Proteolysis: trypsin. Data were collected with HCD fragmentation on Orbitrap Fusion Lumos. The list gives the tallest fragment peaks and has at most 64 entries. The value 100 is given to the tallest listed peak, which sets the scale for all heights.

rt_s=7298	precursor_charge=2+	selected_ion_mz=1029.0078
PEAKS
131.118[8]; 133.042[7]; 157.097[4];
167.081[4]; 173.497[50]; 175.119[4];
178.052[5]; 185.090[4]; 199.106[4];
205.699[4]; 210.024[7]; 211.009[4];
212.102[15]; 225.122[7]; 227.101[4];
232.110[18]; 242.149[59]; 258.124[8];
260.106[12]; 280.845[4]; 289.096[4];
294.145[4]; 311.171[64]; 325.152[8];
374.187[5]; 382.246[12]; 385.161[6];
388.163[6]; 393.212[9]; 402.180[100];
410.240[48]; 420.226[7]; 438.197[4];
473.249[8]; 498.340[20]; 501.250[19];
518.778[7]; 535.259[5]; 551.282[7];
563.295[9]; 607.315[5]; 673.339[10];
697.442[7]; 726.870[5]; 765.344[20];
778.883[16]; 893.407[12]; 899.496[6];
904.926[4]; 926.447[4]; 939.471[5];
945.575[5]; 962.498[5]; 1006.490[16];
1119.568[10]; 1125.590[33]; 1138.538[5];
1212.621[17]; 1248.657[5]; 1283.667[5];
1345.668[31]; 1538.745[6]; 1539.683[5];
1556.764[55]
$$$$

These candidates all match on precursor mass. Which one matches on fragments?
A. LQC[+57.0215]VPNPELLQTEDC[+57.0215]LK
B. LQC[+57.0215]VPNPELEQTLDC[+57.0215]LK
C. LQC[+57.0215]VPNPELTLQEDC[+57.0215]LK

It is A, LQC[+57.0215]VPNPELLQTEDC[+57.0215]LK.

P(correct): 0.99
Fragment assignments: b3 at 402.180 | internal VPN at 311.171 | b2 at 242.149 | y13 at 1556.764 | y11 at 1345.668 | y6 at 765.344 | b4 at 501.250 | internal C[+57.0215]V-CO at 232.110 | y13(2+) at 778.883 | y8 at 1006.490 | internal PN at 212.102 | internal C[+57.0215]V at 260.106 | y7 at 893.407 | y9 at 1119.568 | y11(2+) at 673.339 | b2-NH3 at 225.122 | immonium C(cam) at 133.042 | y9-H2O(2+) at 551.282 | y3 at 420.226 | b3-NH3 at 385.161 | internal QC[+57.0215]V at 388.163 | y13-H2O at 1538.745 | a3 at 374.187 | y4 at 535.259 | internal PNPE at 438.197 | internal PE at 227.101 | internal QC[+57.0215] at 289.096 | internal PE-CO at 199.106
Apparently also in the isolation window: WALSTEDANASDPSAEGTASPESDAQPLIR [z=3] - y1 at 175.119 | b2 at 258.124 | y4 at 498.340 | y8 at 899.496 | y10 at 1125.590 | y11 at 1212.621 | y12 at 1283.667